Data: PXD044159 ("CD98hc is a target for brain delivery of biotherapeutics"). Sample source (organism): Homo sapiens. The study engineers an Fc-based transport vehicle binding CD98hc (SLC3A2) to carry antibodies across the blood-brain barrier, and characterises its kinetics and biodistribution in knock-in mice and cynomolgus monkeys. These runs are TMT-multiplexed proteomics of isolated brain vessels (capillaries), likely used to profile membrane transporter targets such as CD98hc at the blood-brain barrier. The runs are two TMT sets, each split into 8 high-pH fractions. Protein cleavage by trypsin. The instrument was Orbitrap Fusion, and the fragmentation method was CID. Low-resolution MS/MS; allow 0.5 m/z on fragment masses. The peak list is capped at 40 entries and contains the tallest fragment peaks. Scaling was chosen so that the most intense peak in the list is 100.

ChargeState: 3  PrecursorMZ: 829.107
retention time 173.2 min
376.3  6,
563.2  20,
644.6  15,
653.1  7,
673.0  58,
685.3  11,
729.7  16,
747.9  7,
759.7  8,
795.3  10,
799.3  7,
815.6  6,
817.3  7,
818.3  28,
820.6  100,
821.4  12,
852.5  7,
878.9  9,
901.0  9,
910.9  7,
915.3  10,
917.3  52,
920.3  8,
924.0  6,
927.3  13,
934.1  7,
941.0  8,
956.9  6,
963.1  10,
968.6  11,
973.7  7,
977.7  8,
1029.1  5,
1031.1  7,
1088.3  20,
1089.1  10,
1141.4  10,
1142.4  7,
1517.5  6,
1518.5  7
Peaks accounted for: 376.3 = y1 +K(+229.16), 685.3 = y4 +PLV, 968.6 = y6 +PW, 644.6 = y8²⁺ +YR, 673.0 = y9²⁺ +G, 729.7 = y10²⁺ +I, 795.3 = y11²⁺ +M, 852.5 = y12²⁺ +D, 917.3 = y13²⁺ +E, 973.7 = y14²⁺ +I, 1088.3 = y16²⁺ +DN, 653.1 = b5, 1141.4 = b9, 1517.5 = b12 +GYR, 759.7 = b12²⁺, 901.0 = b14²⁺ +PW, 1142.4 = b9 iso1, 1518.5 = b12 iso1
Best candidate: FYDNIEDMIGYRPWPLVK(+229.16)
Confidence: 90%
Alternative assignments: none close
Modified residues: a TMT 6/10/11-plex tag on K18
Chemical formula: C115[13C]4H174N25[15N]O30S
Calculated mass: 2484.2714 Da
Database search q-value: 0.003
Organism: Homo sapiens
Neutral mass: 2484.299 Da
Order taken from the database: F1-Y2, D3-N4, Y11-R12, P13-W14, P15-V17